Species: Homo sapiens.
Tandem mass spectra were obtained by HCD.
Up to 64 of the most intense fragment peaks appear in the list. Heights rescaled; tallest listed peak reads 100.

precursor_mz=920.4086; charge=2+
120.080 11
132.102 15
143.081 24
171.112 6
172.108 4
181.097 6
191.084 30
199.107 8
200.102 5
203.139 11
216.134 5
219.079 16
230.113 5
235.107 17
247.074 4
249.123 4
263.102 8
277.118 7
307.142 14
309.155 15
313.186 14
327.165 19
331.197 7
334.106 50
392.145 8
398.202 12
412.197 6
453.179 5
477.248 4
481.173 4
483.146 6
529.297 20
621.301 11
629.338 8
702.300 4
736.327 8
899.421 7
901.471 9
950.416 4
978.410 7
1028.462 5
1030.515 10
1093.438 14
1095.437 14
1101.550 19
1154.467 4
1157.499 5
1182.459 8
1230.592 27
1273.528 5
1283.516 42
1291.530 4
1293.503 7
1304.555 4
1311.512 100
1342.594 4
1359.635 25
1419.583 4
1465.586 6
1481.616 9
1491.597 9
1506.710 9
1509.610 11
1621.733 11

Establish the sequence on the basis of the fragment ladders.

A neutral mass of 1838.803 Da follows from the precursor at m/z 920.4086 with charge 2+.

y ions in order from the C-terminus, measured from water plus a proton (19.018):
y1 132.102: +113.084 = L/I
y2 203.139: +71.037 = A
y3 331.197: +128.058 = Q
y5 529.297: +198.100 = a gap consistent with P + T
y(n) 901.471: +372.174 = possibly W + W
y(n) 1030.515: +129.044 = E
y(n) 1101.550: +71.035 = A
y(n) 1230.592: +129.042 = E
y(n) 1359.635: +129.043 = E
y(n) 1506.710: +147.075 = F
y(n) 1621.733: +115.023 = D
Subtracting the last y ion from MH+: 218.08 = a gap consistent with A + M(+15.99), or M + S

b-ion series, N-terminus onward, starting at 1.007 (a proton):
b2 219.079: +218.072 = a gap consistent with A + M(+15.99), or M + S
b3 334.106: +115.027 = D
b4 481.173: +147.067 = F
b(n) 1095.437: +614.264 = an unread stretch
b(n) 1311.512: +216.075 = a gap consistent with D + T, or E + S
b(n) 1509.610: +198.098 = a gap consistent with P + T
MH+ - H2O - last b ion: 312.19 = possibly R + R

Given the precursor mass, the b ion at 1095.437 and the y ion at 901.471 break bonds that are 156.09 apart: R

Result: <218.072>DFEEAER<216.075><198.098>QAL, incomplete where a mass is shown. I and L are not distinguished.

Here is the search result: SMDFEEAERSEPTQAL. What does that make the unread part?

SM accounts for the 218.072 gap (calc. 218.073).
SE accounts for the 216.075 gap (calc. 216.075).
PT accounts for the 198.098 gap (calc. 198.100).
Peptide mass: 1838.799 Da (calculated).

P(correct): 0.99
Marked peaks: [(1311.512, "b11"), (334.106, "b3"), (1283.516, "a11"), (191.084, "a2"), (1230.592, "y11"), (1359.635, "y12"), (529.297, "y5"), (1101.550, "y10"), (327.165, "internal PTQ"), (235.107, "internal DF-CO"), (219.079, "b2"), (309.155, "internal PTQ-H2O"), (132.102, "y1"), (313.186, "y3-H2O"), (1095.437, "b9"), (398.202, "internal PTQA"), (203.139, "y2"), (120.080, "immonium F"), (1509.610, "b13"), (1621.733, "y14"), (1030.515, "y9"), (901.471, "y8"), (1491.597, "b13-H2O"), (1481.616, "a13"), (1506.710, "y13"), (199.107, "internal PT"), (263.102, "internal DF"), (392.145, "internal DFE"), (331.197, "y3"), (277.118, "internal FE"), (1293.503, "b11-H2O"), (181.097, "internal PT-H2O"), (171.112, "internal PT-CO"), (230.113, "internal TQ"), (200.102, "internal QA"), (453.179, "a4"), (247.074, "internal MD"), (481.173, "b4"), (249.123, "internal FE-CO"), (172.108, "internal QA-CO")]